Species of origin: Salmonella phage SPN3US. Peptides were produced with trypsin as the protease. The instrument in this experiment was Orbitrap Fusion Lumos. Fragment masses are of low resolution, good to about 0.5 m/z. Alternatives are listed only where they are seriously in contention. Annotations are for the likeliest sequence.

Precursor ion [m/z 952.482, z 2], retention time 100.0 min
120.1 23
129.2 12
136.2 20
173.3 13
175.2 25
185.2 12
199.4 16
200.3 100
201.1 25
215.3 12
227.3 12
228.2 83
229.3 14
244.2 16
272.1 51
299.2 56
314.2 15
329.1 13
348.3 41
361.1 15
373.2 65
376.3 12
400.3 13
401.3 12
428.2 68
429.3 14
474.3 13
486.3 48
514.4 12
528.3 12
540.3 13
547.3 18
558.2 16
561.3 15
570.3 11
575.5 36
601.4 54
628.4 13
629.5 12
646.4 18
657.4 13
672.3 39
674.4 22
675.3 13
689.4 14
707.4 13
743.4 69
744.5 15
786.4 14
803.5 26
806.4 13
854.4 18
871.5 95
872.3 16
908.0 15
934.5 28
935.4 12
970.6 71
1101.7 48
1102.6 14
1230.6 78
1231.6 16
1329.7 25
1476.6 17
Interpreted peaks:
  120.1 Imm-F
  175.2 y1
  200.3 a2
  228.2 b2
  272.1 y2
  299.2 b3
  373.2 y3
  400.3 a4
  428.2 b4
  429.3 b4 13C
  486.3 y4
  547.3 a5
  575.5 b5
  601.4 y5
  646.4 a6
  657.4 b6-NH3
  672.3 y6
  674.4 b6
  743.4 y7
  744.5 y7 13C
  786.4 b7-NH3
  803.5 b7
  871.5 y8
  872.3 y8 13C
  934.5 b8
  935.4 b8 13C
  970.6 y9
  1101.7 y10
  1102.6 y10 13C
  1230.6 y11
  1231.6 y11 13C
  1329.7 y12
  1476.6 y13
Suggested sequence: NIAEFVEMVQAADITPR (prob. 99%)
Molecular formula: C83H134N22O27S
Theoretical neutral mass: 1902.9509 Da
Backbone bonds with an ion: 15 of 16
Taxon: Salmonella phage
Order not fixed by the main ion series: N1-I2